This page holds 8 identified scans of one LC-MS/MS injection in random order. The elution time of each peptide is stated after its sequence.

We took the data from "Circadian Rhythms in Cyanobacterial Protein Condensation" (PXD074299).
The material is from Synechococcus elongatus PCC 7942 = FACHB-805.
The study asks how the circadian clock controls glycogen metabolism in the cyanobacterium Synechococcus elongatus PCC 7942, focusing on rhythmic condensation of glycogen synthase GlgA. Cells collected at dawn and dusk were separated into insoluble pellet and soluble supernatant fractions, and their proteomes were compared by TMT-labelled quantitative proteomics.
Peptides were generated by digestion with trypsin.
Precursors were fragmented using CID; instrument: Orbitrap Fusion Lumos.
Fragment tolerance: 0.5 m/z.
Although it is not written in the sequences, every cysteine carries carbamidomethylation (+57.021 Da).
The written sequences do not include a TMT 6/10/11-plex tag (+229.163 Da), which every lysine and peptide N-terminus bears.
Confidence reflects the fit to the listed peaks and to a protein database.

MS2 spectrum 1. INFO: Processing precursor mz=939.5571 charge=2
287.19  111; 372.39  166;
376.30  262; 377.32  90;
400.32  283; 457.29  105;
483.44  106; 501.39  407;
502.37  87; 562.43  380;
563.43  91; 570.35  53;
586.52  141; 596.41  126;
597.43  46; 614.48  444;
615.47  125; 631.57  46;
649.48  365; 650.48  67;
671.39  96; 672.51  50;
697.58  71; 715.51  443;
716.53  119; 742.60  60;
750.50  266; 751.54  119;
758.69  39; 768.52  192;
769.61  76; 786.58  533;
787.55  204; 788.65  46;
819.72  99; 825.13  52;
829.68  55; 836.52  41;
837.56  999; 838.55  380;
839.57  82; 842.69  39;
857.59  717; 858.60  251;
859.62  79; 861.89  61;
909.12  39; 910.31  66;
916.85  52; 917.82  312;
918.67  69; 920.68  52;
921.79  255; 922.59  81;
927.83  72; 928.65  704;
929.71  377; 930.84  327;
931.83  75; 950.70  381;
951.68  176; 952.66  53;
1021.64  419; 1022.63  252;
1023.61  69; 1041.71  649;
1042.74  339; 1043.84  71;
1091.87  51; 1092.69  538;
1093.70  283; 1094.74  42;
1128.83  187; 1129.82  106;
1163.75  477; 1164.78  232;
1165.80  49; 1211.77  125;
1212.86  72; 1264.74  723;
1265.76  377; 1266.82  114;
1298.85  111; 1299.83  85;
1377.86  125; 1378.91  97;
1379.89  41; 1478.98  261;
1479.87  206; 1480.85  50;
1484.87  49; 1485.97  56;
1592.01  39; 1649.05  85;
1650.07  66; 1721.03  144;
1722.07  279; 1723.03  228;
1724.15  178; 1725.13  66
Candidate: GITITAAAISTSWK (very strong, 99%)
What each peak is:
m/z 287.19: b(1)
m/z 372.39: a(2)
m/z 376.30: y(1)
m/z 377.32: y(1) iso1
m/z 400.32: b(2)
m/z 483.44: b(3)-H2O
m/z 501.39: b(3)
m/z 502.37: b(3) iso1
m/z 562.43: y(2)
m/z 563.43: y(2) iso1
m/z 586.52: a(4)
m/z 596.41: b(4)-H2O
m/z 614.48: b(4)
m/z 615.47: b(4) iso1
m/z 631.57: y(3)-H2O
m/z 649.48: y(3)
m/z 650.48: y(3) iso1
m/z 697.58: b(5)-H2O
m/z 715.51: b(5)
m/z 716.53: b(5) iso1
m/z 750.50: y(4)
m/z 751.54: y(4) iso1
m/z 758.69: a(6)
m/z 768.52: b(6)-H2O
m/z 769.61: b(6)-H2O iso1
m/z 786.58: b(6)
m/z 787.55: b(6) iso1
m/z 829.68: a(7)
m/z 837.56: y(5)
m/z 838.55: y(5) iso1
m/z 857.59: b(7)
m/z 858.60: b(7) iso1
m/z 928.65: b(8)
m/z 929.71: b(8) iso1
m/z 950.70: y(6)
m/z 951.68: y(6) iso1
m/z 1021.64: y(7)
m/z 1022.63: y(7) iso1
m/z 1041.71: b(9)
m/z 1042.74: b(9) iso1
m/z 1092.69: y(8)
m/z 1093.70: y(8) iso1
m/z 1128.83: b(10)
m/z 1129.82: b(10) iso1
m/z 1163.75: y(9)
m/z 1164.78: y(9) iso1
m/z 1211.77: b(11)-H2O
m/z 1212.86: b(11)-H2O iso1
m/z 1264.74: y(10)
m/z 1265.76: y(10) iso1
m/z 1298.85: b(12)-H2O
m/z 1299.83: b(12)-H2O iso1
m/z 1377.86: y(11)
m/z 1378.91: y(11) iso1
m/z 1478.98: y(12)
m/z 1479.87: y(12) iso1
m/z 1484.87: b(13)-H2O
m/z 1592.01: y(13)
Retention time: 83.4 min

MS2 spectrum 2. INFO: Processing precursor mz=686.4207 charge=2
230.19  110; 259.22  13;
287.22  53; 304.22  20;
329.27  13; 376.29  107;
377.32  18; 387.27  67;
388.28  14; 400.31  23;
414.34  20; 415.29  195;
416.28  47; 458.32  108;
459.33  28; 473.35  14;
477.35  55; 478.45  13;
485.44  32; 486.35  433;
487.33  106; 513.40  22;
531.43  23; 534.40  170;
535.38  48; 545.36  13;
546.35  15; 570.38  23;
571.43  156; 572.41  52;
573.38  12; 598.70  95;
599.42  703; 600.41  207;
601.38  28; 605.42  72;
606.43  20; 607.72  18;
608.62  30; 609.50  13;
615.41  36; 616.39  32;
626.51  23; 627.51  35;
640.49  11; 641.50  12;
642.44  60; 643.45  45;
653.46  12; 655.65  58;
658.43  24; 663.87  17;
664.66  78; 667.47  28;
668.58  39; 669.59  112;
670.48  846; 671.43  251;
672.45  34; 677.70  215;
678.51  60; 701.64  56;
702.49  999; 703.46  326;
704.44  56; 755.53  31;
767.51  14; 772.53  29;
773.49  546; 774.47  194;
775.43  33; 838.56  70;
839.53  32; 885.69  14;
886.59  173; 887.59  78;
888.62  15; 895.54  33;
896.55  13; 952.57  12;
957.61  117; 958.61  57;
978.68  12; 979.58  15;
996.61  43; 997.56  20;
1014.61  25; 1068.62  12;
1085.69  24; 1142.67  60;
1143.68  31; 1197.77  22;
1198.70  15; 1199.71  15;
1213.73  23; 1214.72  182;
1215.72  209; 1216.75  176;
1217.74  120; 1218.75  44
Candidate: GQAIAPAGTK (very strong, 99%)
What each peak is:
m/z 287.22: b(1)
m/z 376.29: y(1)
m/z 377.32: y(1) iso1
m/z 415.29: b(2)
m/z 416.28: b(2) iso1
m/z 458.32: a(3)
m/z 477.35: y(2)
m/z 478.45: y(2) iso1
m/z 486.35: b(3)
m/z 487.33: b(3) iso1
m/z 534.40: y(3)
m/z 535.38: y(3) iso1
m/z 571.43: a(4)
m/z 599.42: b(4)
m/z 600.41: b(4) iso1
m/z 605.42: y(4)
m/z 606.43: y(4) iso1
m/z 642.44: a(5)
m/z 670.48: b(5)
m/z 671.43: b(5) iso1
m/z 677.70: parent-H2O++
m/z 702.49: y(5)
m/z 703.46: y(5) iso1
m/z 755.53: y(6)-H2O
m/z 767.51: b(6)
m/z 773.49: y(6)
m/z 774.47: y(6) iso1
m/z 838.56: b(7)
m/z 839.53: b(7) iso1
m/z 886.59: y(7)
m/z 887.59: y(7) iso1
m/z 895.54: b(8)
m/z 896.55: b(8) iso1
m/z 957.61: y(8)
m/z 958.61: y(8) iso1
m/z 996.61: b(9)
m/z 997.56: b(9) iso1
m/z 1085.69: y(9)
Retention time: 56.4 min

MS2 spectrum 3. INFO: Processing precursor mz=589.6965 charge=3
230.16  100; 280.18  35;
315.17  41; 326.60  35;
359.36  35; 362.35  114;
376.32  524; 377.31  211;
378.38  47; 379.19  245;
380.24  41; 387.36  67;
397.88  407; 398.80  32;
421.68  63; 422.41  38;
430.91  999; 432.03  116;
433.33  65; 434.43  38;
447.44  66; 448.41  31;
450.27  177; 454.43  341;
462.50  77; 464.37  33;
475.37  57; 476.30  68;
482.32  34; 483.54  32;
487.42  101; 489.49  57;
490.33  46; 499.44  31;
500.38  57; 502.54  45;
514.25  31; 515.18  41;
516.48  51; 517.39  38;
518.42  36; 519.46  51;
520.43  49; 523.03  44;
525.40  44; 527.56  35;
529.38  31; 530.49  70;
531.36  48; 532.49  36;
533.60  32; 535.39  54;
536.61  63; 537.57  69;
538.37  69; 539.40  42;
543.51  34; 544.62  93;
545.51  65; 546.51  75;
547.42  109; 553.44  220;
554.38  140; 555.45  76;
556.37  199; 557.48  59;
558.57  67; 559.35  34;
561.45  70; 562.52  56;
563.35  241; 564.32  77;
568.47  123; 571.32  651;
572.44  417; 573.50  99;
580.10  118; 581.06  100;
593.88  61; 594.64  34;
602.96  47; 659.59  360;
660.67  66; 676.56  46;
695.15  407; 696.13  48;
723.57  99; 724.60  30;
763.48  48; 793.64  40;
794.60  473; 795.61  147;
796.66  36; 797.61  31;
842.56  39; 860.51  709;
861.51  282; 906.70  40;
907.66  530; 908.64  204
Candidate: VILPAALPSIIAGM[Oxidation]R (very strong, 99%)
What each peak is:
m/z 379.19: y(3)
m/z 380.24: y(3) iso1
m/z 430.91: y(8)++
m/z 450.27: y(4)
m/z 454.43: b(7)++
m/z 487.42: y(9)++
m/z 563.35: y(5)
m/z 564.32: y(5) iso1
m/z 659.59: b(11)++
m/z 695.15: b(12)++
m/z 723.57: b(5)
m/z 724.60: b(5) iso1
m/z 763.48: y(7)
m/z 794.60: b(6)
m/z 795.61: b(6) iso1
m/z 860.51: y(8)
m/z 861.51: y(8) iso1
m/z 907.66: b(7)
m/z 908.64: b(7) iso1
Retention time: 90.3 min

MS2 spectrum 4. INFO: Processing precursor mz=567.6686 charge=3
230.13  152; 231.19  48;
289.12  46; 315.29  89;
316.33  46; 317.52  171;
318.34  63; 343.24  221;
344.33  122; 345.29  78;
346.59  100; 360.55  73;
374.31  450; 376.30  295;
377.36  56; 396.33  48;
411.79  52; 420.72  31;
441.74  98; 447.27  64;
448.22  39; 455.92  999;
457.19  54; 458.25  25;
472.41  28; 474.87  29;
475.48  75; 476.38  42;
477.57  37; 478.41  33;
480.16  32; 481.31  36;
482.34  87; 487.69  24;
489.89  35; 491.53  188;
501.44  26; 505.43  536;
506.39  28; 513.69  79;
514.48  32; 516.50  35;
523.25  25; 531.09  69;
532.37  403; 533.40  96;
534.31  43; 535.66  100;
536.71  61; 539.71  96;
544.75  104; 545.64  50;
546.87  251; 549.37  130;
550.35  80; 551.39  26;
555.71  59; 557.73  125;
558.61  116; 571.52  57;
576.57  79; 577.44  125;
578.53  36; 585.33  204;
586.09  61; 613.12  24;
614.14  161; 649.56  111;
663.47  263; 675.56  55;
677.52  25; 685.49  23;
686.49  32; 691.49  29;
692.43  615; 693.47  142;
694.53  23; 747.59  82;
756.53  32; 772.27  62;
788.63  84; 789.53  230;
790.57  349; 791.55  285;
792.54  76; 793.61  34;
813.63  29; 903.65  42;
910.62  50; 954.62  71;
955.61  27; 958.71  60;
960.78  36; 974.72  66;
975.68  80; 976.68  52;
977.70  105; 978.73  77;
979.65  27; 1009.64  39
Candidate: IPHGLYVCGVK (very strong, 99%)
What each peak is:
m/z 315.29: a(1)
m/z 343.24: b(1)
m/z 374.31: b(5)++
m/z 376.30: y(1)
m/z 377.36: y(1) iso1
m/z 396.33: y(5)++
m/z 455.92: b(6)++
m/z 505.43: b(7)++
m/z 532.37: y(3)
m/z 533.40: y(3) iso1
m/z 549.37: a(3)
m/z 577.44: b(3)
m/z 578.53: b(3) iso1
m/z 585.33: b(8)++
m/z 614.14: b(9)++
m/z 663.47: b(10)++
m/z 692.43: y(4)
m/z 693.47: y(4) iso1
m/z 747.59: b(5)
m/z 910.62: b(6)
m/z 954.62: y(6)
m/z 955.61: y(6) iso1
m/z 1009.64: b(7)
Retention time: 69.5 min

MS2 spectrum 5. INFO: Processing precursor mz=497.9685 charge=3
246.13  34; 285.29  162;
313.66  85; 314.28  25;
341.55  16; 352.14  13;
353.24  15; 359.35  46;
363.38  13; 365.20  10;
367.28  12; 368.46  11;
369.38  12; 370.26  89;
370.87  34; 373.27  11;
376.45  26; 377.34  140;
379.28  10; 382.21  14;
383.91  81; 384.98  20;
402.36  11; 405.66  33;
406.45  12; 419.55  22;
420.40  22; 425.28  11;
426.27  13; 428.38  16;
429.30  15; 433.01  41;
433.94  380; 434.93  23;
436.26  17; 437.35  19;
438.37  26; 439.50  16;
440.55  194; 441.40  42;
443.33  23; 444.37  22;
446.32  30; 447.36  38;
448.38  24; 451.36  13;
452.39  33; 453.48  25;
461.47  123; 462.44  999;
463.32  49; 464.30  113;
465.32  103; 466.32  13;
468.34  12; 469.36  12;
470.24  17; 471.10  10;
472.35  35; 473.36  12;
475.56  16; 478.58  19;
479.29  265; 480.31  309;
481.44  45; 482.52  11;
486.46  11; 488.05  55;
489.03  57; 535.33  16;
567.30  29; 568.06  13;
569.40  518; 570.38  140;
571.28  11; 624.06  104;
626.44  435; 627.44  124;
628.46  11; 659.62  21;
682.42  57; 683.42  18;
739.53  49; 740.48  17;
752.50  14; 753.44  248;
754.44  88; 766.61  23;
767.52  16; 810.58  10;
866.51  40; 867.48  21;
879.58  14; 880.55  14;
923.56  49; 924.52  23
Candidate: ASFFAIGPLLAR (very strong, 99%)
What each peak is:
m/z 246.13: y(2)
m/z 285.29: y(5)++
m/z 313.66: y(6)++
m/z 359.35: y(3)
m/z 370.26: y(7)++ or b(2)-H2O
m/z 377.34: b(5)++
m/z 433.94: b(6)++
m/z 462.44: b(7)++
m/z 472.35: y(4)
m/z 473.36: y(4) iso1
m/z 479.29: y(9)++
m/z 569.40: y(5)
m/z 570.38: y(5) iso1
m/z 624.06: b(10)++
m/z 626.44: y(6)
m/z 627.44: y(6) iso1
m/z 659.62: b(11)++
m/z 682.42: b(4)
m/z 683.42: b(4) iso1
m/z 739.53: y(7)
m/z 740.48: y(7) iso1
m/z 753.44: b(5)
m/z 754.44: b(5) iso1
m/z 866.51: b(6)
m/z 867.48: b(6) iso1
m/z 923.56: b(7)
m/z 924.52: b(7) iso1
Retention time: 92.7 min

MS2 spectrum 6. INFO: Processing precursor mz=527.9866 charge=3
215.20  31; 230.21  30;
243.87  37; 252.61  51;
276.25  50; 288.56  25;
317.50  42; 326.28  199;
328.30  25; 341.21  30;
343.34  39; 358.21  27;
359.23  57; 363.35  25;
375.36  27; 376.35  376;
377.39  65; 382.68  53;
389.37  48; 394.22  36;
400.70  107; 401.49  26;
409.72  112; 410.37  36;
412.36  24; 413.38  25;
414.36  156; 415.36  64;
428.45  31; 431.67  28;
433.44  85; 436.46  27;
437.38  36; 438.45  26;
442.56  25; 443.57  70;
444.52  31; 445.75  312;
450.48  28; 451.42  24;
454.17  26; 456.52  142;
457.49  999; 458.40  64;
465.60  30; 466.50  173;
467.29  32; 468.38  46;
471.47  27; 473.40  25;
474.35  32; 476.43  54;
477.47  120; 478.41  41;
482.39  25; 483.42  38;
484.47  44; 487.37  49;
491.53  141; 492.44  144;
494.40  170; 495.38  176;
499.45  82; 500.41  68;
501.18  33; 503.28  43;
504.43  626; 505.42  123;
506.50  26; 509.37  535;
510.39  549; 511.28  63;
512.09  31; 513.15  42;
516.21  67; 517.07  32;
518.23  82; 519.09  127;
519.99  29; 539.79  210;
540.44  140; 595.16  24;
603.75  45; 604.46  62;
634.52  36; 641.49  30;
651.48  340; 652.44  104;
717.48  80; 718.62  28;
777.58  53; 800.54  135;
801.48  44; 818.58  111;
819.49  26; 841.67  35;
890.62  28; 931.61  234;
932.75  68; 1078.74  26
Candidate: M[Oxidation]NILTLFQK (very strong, 99%)
What each peak is:
m/z 326.28: y(3)++
m/z 376.35: y(1)
m/z 400.70: b(5)-H2O++
m/z 409.72: b(5)++
m/z 433.44: y(5)++
m/z 457.49: b(6)-H2O++
m/z 466.50: b(6)++
m/z 504.43: y(2)
m/z 505.42: y(2) iso1
m/z 539.79: b(7)++
m/z 651.48: y(3)
m/z 652.44: y(3) iso1
m/z 717.48: b(4)
m/z 718.62: b(4) iso1
m/z 800.54: b(5)-H2O
m/z 818.58: b(5)
m/z 819.49: b(5) iso1
m/z 931.61: b(6)
m/z 932.75: b(6) iso1
m/z 1078.74: b(7)
Retention time: 87.4 min

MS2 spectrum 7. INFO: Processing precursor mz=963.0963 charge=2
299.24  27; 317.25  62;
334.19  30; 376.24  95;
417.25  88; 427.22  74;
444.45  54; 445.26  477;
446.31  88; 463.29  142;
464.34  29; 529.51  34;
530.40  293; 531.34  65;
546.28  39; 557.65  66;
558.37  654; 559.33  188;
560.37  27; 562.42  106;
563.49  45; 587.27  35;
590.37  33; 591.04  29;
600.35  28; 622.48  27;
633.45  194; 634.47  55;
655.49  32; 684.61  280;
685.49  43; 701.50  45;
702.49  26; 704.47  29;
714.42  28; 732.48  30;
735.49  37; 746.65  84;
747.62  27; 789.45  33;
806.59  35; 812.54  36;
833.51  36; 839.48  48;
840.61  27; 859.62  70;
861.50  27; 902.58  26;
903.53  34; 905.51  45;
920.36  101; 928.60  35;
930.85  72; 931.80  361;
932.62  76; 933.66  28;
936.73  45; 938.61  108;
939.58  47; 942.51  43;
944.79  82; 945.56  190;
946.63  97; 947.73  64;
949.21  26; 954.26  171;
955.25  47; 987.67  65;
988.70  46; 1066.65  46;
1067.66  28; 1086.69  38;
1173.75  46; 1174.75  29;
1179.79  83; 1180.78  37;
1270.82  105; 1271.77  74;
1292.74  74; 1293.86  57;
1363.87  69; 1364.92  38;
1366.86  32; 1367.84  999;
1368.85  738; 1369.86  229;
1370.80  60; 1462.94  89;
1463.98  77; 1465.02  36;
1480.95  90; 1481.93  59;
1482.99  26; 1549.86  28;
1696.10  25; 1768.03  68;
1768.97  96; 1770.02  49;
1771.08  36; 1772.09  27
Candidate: SQLPPSVQLIAVSK (very strong, 99%)
What each peak is:
m/z 317.25: b(1)
m/z 376.24: y(1)
m/z 417.25: a(2)
m/z 427.22: b(2)-H2O
m/z 445.26: b(2)
m/z 463.29: y(2)
m/z 464.34: y(2) iso1
m/z 530.40: a(3)
m/z 558.37: b(3)
m/z 559.33: b(3) iso1
m/z 562.42: y(3)
m/z 563.49: y(3) iso1
m/z 633.45: y(4)
m/z 634.47: y(4) iso1
m/z 655.49: b(4)
m/z 684.61: y(11)++
m/z 735.49: b(5)-NH3
m/z 746.65: y(5)
m/z 747.62: y(5) iso1
m/z 839.48: b(6)
m/z 840.61: b(6) iso1
m/z 859.62: y(6)
m/z 938.61: b(7)
m/z 939.58: b(7) iso1
m/z 954.26: parent-H2O++
m/z 987.67: y(7)
m/z 988.70: y(7) iso1
m/z 1066.65: b(8)
m/z 1067.66: b(8) iso1
m/z 1086.69: y(8)
m/z 1173.75: y(9)
m/z 1174.75: y(9) iso1
m/z 1179.79: b(9)
m/z 1180.78: b(9) iso1
m/z 1270.82: y(10)
m/z 1271.77: y(10) iso1
m/z 1292.74: b(10)
m/z 1293.86: b(10) iso1
m/z 1363.87: b(11)
m/z 1364.92: b(11) iso1
m/z 1367.84: y(11)
m/z 1368.85: y(11) iso1
m/z 1462.94: b(12)
m/z 1480.95: y(12)
m/z 1481.93: y(12) iso1
m/z 1549.86: b(13)
Retention time: 77.3 min

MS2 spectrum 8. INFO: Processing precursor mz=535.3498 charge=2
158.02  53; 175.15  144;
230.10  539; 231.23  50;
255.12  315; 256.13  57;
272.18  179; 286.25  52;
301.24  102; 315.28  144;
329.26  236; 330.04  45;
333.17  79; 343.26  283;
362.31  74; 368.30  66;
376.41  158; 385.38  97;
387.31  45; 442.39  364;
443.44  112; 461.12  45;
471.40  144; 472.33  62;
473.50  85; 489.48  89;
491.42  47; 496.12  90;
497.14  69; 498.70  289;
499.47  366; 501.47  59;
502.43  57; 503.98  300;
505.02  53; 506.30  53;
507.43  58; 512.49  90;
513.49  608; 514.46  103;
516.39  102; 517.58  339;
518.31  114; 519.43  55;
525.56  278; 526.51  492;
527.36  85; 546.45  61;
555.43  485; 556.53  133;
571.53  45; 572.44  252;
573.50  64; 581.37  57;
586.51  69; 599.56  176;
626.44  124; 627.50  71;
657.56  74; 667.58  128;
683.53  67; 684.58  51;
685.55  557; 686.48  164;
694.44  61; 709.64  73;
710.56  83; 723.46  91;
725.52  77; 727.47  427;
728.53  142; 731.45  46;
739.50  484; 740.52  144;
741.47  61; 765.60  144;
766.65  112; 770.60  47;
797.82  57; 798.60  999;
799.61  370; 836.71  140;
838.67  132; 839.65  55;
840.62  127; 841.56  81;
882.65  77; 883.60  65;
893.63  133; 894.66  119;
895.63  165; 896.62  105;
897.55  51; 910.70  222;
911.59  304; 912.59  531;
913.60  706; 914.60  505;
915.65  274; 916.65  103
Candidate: LQTLLPR (very strong, 99%)
What each peak is:
m/z 175.15: y(1)
m/z 272.18: y(2)
m/z 315.28: a(1)
m/z 343.26: b(1)
m/z 368.30: y(3)-NH3
m/z 385.38: y(3)
m/z 471.40: b(2)
m/z 472.33: b(2) iso1
m/z 526.51: parent-H2O++
m/z 555.43: b(3)-NH3
m/z 556.53: b(3)-NH3 iso1
m/z 572.44: b(3)
m/z 573.50: b(3) iso1
m/z 581.37: y(5)-H2O
m/z 599.56: y(5)
m/z 657.56: a(4)
m/z 667.58: b(4)-H2O
m/z 685.55: b(4)
m/z 686.48: b(4) iso1
m/z 727.47: y(6)
m/z 728.53: y(6) iso1
m/z 770.60: a(5)
m/z 798.60: b(5)
m/z 799.61: b(5) iso1
m/z 895.63: b(6)
m/z 896.62: b(6) iso1
Retention time: 74.5 min